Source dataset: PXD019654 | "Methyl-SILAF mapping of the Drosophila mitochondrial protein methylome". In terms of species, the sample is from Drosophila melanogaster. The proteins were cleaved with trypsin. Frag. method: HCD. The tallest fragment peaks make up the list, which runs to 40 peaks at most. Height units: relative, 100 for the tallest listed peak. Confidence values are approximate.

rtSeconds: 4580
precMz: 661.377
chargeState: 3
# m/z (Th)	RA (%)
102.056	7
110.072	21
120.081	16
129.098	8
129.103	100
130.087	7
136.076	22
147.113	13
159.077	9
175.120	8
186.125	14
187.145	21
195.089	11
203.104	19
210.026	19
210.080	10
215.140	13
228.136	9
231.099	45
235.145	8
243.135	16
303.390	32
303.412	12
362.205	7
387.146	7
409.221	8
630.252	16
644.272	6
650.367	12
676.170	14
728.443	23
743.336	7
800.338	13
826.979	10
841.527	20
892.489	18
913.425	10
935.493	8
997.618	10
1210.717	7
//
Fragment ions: 147.11 -> y(1)+ +K, 728.44 -> y(6)+, 841.53 -> y(7)+ +I, 997.62 -> y(9)+ +GV, 826.98 -> y(16)++, 231.10 -> b(2)+ +TE, 129.10 -> y(1)-H2O+, 130.09 -> y(1)-NH3+, 203.10 -> a(2)+, 228.14 -> internal VAG, 102.06 -> imm. E
Shortlist:
  TEVAGEGKNVGVITLNRPK (90%)
PTMs: none
Formula: C85H148N26O28
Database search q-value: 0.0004
Neutral mass: 1981.109 Da